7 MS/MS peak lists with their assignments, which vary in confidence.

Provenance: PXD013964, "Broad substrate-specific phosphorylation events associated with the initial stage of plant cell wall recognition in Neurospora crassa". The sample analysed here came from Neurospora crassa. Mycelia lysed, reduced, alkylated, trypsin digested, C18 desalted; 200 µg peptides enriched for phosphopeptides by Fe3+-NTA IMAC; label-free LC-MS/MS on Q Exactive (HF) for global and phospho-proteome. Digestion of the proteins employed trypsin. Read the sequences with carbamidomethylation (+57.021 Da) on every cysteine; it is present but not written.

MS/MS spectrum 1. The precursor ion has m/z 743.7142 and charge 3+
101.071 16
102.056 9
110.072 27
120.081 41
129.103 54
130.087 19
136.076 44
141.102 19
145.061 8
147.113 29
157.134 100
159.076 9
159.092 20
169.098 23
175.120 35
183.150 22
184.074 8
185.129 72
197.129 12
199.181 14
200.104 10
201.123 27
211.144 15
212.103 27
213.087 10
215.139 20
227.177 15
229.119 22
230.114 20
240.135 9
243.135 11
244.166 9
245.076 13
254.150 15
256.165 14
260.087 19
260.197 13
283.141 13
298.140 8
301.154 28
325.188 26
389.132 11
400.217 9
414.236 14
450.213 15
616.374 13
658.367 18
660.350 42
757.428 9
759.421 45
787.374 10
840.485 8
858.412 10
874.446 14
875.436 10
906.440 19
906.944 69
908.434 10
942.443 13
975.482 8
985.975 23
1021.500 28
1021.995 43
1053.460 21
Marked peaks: 147.113 is y1 +K, 260.197 is y2 +L, 616.374 is y6, 145.061 is b2 +SG, 260.087 is b3 +D, 389.132 is b4 +E, 129.103 is y1-18, 130.087 is y1-17, 101.071 is immonium Q, 102.056 is immonium E
ID: SGDELTQALADANAQKGDAILK
Probability correct: 0.90
Other contenders: none
Formula: C93H157N27O36
Theoretical neutral mass: 2228.1285 Da
Precursor mass error: -3.4 ppm
Matched intensity: 14%
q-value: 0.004
Source protein: DUF1682 domain-containing protein (NCU06200, Q7SBC3)
Observed mass: 2228.121 Da

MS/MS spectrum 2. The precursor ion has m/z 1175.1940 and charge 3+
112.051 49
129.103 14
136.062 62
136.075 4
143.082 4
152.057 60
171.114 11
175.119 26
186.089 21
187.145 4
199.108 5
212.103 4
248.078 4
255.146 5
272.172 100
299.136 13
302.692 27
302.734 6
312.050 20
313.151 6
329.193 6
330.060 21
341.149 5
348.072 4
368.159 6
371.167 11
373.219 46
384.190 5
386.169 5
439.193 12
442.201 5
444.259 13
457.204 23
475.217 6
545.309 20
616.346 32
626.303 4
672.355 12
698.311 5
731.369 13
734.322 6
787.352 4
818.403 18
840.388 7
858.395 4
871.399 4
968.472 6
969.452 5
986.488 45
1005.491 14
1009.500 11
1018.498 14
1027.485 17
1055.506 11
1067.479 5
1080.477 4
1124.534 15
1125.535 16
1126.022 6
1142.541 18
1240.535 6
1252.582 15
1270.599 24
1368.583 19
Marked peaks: 175.119 is y1 +R, 272.172 is y2 +P, 373.219 is y3 +T, 444.259 is y4 +A, 545.309 is y5 +T, 616.346 is y6 +A, 731.369 is y7 +D, 818.403 is y8 +S, 986.488 is y10 +PA, 1240.535 is y12 +SS[Phospho], 1368.583 is y14 +GA, 143.082 is b2 +AA, 475.217 is b6, 787.352 is b9 +PTN, 858.395 is b10 +A, 255.146 is y2-17, 968.472 is y10-18, 969.452 is y10-17, 1055.506 is y11-98, 1270.599 is y14-98, 212.103 is b3-18, 299.136 is b4-18, 457.204 is b6-18, 840.388 is b10-18, 1142.541 is parent-98^3, 171.114 is int. IG, 186.089 is int. NA, 199.108 is int. TP, 313.151 is int. PTN, 371.167 is int. NANA, 384.190 is int. PTNA
ID: AASSGTPTNAGANTNANANANATIGASS[Phospho]PASDATATPR
Probability correct: 0.85
Other contenders: AASSGTPTNAGANTNANANANATIGAS[Phospho]SPASDATATPR, probability 0.05
The peaks do not settle the modification site.
Formula: C136H224N47O61P
Theoretical neutral mass: 3522.5608 Da
Precursor mass error: -0.2 ppm
Matched intensity: 53%
Source protein: DNA mismatch repair protein (msh6, Q7S4J6)
Observed mass: 3522.560 Da

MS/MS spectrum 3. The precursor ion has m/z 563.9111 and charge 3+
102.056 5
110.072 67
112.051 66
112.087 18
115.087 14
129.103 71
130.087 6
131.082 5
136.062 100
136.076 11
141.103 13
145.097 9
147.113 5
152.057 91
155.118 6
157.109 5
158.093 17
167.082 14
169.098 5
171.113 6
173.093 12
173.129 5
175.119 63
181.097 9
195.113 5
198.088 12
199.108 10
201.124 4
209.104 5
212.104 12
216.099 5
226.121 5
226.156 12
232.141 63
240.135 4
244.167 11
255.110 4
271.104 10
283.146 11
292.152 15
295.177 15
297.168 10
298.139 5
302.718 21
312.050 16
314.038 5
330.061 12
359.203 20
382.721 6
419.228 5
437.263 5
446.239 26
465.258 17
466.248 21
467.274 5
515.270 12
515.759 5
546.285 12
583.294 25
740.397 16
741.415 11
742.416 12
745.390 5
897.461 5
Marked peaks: 175.119 is y1 +R, 359.203 is y3 +PS, 446.239 is y4 +S, 583.294 is y5 +H, 292.152 is y5^2, 897.461 is y9, 216.099 is b3 +AGS, 157.109 is y1-18, 158.093 is y1-17, 283.146 is y5-18^2, 198.088 is b3-18, 110.072 is immonium H, 112.087 is immonium R-17
ID: AGSAHGT[Phospho]MASGVHSPSR
Probability correct: 0.35
Other contenders: AGSAHGTMAS[Phospho]GVHSPSR, probability 0.35; AGS[Phospho]AHGTMASGVHSPSR, probability 0.20
The peaks do not settle the modification site.
Source protein: AMI1 protein (eat-3, Q7SDY4)
Observed mass: 1688.711 Da

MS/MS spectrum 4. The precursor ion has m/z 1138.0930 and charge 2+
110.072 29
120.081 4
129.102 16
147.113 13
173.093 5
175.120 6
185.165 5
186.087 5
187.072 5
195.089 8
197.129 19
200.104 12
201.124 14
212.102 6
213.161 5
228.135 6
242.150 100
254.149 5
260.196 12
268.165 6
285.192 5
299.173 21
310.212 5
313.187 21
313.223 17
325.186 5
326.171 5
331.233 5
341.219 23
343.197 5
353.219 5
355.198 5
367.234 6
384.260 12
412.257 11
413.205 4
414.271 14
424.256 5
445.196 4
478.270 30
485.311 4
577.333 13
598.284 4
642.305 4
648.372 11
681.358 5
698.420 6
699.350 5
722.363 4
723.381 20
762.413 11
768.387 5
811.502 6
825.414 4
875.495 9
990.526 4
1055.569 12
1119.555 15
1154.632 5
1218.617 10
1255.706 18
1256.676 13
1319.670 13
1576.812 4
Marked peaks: 147.113 is y1 +K, 260.196 is y2 +I, 331.233 is y3 +A, 478.270 is y4 +M[Oxidation], 577.333 is y5 +V, 648.372 is y6 +A, 762.413 is y7 +N, 875.495 is y8 +I, 990.526 is y9 +D, 1119.555 is y10 +E, 1218.617 is y11 +V, 1319.670 is y12 +T, 1576.812 is y15 +SGI, 242.150 is b3 +GAL, 341.219 is b4 +V, 412.257 is b5 +A, 129.102 is y1-18, 313.223 is y3-18, 414.271 is y4-64, 698.420 is y7-64, 811.502 is y8-64, 1055.569 is y10-64, 1154.632 is y11-64, 681.358 is b8-18, 768.387 is b9-18, 825.414 is b10-18, 384.260 is a5, 173.093 is int. AT, 185.165 is int. LV-28, 186.087 is int. NA, 187.072 is int. GE, 201.124 is int. TV, 213.161 is int. LV, 228.135 is int. IN, 299.173 is int. INA
ID: GALVATGESGITVEDINAVM[Oxidation]AIK
Probability correct: 0.99
Other contenders: none
Formula: C97H167N25O35S
Theoretical neutral mass: 2274.1777 Da
Precursor mass error: -2.8 ppm
Matched intensity: 65%
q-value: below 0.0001
Source protein: NADP-specific glutamate dehydrogenase (gdh, P00369)
Observed mass: 2274.171 Da

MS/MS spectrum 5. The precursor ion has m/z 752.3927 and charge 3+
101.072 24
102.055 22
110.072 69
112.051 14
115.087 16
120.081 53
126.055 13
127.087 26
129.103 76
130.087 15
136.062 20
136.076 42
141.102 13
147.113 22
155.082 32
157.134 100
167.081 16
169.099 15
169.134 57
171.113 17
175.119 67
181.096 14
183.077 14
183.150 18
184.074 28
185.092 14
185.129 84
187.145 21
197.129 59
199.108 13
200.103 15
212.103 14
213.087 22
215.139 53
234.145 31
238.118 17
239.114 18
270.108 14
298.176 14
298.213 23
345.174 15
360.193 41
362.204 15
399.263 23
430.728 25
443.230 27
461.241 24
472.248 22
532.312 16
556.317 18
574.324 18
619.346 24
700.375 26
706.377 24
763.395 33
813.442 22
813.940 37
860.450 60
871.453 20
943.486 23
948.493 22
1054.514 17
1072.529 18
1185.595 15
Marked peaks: 147.113 is y1 +K, 234.145 is y2 +S, 362.204 is y3 +Q, 532.312 is y5 +GL, 619.346 is y6 +S, 706.377 is y7 +S, 763.395 is y8 +G, 860.450 is y9 +P, 430.728 is y9^2, 185.129 is b2 +AL, 298.213 is b3 +I, 399.263 is b4 +T, 129.103 is y1-18, 130.087 is y1-17, 345.174 is y3-17, 943.486 is y10-98, 472.248 is y10-98^2, 1072.529 is y11-98, 700.375 is y14-98^2, 157.134 is a2, 298.176 is int. TPV, 360.193 is int. PVY, 461.241 is int. TPVY, 574.324 is int. PVYTL, 101.072 is immonium Q, 102.055 is immonium E, 136.076 is immonium Y
ID: ALITPVYTLLET[Phospho]PGSSGLQSK
Probability correct: 0.98
Other contenders: none
Formula: C98H164N23O35P
Theoretical neutral mass: 2254.1498 Da
Precursor mass error: +2.9 ppm
Matched intensity: 48%
Source protein: WD repeat protein (NCU01658, V5INC4)
Observed mass: 2254.156 Da

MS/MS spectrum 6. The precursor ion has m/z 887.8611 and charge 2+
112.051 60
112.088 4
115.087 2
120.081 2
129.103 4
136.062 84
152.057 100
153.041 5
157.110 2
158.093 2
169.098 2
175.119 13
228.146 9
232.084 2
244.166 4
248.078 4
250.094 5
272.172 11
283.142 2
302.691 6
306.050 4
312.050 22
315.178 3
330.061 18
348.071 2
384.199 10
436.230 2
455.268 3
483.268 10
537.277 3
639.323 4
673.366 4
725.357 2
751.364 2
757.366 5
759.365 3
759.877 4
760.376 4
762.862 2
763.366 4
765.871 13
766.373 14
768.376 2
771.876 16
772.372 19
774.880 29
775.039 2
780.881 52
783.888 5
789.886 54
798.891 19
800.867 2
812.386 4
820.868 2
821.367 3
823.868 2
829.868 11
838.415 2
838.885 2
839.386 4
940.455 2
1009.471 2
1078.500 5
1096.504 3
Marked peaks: 175.119 is y1 +R, 436.230 is y4 +GGF, 537.277 is y5 +T, 725.357 is y7 +ST, 812.386 is y8 +S, 940.455 is y9 +Q, 228.146 is b2 +RA, 315.178 is b3 +S, 157.110 is y1-18, 158.093 is y1-17, 1009.471 is y10-98, 1096.504 is y11-98, 384.199 is b4-98, 483.268 is b5-98, 112.088 is immonium R-17, 120.081 is immonium F
ID: RASS[Phospho]VSS[Phospho]QSSTTGGFR
Probability correct: 0.55
Other contenders: RASS[Phospho]VS[Phospho]SQSSTTGGFR, probability 0.20; RAS[Phospho]SVSS[Phospho]QSSTTGGFR, probability 0.10; another sequence or form, probability 0.15
The peaks do not settle the modification site.
Observed mass: 1773.708 Da

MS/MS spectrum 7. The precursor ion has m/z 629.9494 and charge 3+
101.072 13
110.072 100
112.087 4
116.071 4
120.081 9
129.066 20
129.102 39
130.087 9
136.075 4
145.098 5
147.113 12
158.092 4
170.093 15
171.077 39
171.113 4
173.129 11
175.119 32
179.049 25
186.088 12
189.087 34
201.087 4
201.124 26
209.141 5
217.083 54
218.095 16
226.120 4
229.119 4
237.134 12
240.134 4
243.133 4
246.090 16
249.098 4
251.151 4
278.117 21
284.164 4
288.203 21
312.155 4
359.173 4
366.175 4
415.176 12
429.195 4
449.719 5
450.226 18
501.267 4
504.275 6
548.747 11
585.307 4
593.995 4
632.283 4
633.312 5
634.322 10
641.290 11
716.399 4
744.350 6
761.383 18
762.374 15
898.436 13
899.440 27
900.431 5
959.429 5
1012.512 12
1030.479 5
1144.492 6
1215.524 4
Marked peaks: 179.049 is y1 +C, 278.117 is y2 +V, 415.176 is y3 +H, 1215.524 is y10, 217.083 is b2 +TD, 312.155 is b3-18, 189.087 is a2, 366.175 is int. VEH, 101.072 is immonium Q, 110.072 is immonium H
ID: TDLGQGTGEKEEVEHVC
Probability correct: 0.90
Other contenders: none
Formula: C76H122N22O32S
Theoretical neutral mass: 1886.8316 Da
Precursor mass error: -2.8 ppm
Matched intensity: 33%
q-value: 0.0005
Source protein: Dienelactone hydrolase (NCU09600, Q7SC83)
Observed mass: 1886.826 Da